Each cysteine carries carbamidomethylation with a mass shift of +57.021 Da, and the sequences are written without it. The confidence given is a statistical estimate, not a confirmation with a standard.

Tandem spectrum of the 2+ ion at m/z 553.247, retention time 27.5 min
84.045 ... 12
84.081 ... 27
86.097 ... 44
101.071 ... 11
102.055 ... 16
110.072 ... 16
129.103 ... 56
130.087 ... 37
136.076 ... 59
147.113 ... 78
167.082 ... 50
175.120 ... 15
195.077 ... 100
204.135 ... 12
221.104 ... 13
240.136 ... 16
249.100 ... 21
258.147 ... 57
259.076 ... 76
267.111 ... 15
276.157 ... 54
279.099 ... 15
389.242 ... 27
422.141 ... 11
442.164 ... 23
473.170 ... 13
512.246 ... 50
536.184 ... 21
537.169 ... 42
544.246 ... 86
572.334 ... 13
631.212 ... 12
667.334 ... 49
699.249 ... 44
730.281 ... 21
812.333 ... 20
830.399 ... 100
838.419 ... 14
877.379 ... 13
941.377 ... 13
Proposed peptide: QM(ox)YDYIEK
Confidence: 99%
Alternative assignments: n/a
Modified residues: oxidation on M2; Matched intensity: 71%; Bonds covered: 5 of 7; Observed mass: 1104.479 Da; Residues the ladder does not order: Q1-M2, D4-Y5
Peak assignments: 147.113 is y1, 276.157 is y2, 389.242 is y3, 667.334 is y5, 830.399 is y6, 129.103 is y1-H2O, 130.087 is y1-NH3, 258.147 is y2-H2O, 259.076 is b2-NH3, 422.141 is b3-NH3, 536.184 is b4-H2O, 537.169 is b4-NH3, 699.249 is b5-H2O, 812.333 is b6-H2O, 941.377 is b7-H2O, 101.071 is a1, 544.246 is parent-H2O^2, 279.099 is internal-YD, 442.164 is internal-YDY, 84.045 is imm. E-H2O, 84.081 is imm. K-NH3, 86.097 is imm. L/I, 102.055 is imm. E, 136.076 is imm. Y

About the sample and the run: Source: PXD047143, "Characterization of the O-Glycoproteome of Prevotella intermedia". Taxonomy: Prevotella intermedia ATCC 25611 = DSM 20706. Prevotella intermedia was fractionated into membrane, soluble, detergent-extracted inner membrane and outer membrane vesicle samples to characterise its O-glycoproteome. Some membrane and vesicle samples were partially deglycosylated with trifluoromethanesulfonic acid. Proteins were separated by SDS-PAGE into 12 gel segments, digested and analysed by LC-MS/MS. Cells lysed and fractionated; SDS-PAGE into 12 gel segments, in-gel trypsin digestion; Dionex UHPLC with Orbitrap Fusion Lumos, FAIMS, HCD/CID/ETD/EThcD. Sample conditions: strain: ATCC 25611. Protein cleavage by trypsin. Spectra were acquired on Orbitrap Fusion Lumos.